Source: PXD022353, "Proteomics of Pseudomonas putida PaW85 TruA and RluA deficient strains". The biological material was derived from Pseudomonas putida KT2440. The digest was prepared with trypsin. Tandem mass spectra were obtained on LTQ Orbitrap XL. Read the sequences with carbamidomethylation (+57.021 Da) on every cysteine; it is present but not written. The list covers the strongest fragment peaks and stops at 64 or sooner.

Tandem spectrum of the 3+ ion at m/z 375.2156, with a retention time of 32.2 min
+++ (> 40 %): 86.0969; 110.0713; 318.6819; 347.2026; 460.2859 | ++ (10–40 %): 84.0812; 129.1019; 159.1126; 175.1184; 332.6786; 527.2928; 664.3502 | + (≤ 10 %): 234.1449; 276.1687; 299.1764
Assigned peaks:
- imm(L/I), 86.0969
- imm(H), 110.0713
- y1, 175.1184
- y2, 276.1687
- y5^2, 299.1764
- y6-H2O^2, 318.6819
- b6^2, 332.6786
- y3, 347.2026
- y4, 460.2859
- b5, 527.2928
- b6, 664.3502
ID: LREAGHIATR
How sure: 99%
Other candidates: nothing close
Modified residues: none | Theoretical neutral mass: 1122.6258 Da | Bond coverage: 5 of 9 | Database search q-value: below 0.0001 | Protein match: Methionine--tRNA ligase (metG, Q88NV7) | Residues: 113-122 | Taxon: Pseudomonas putida | Order taken from the database: L1-G5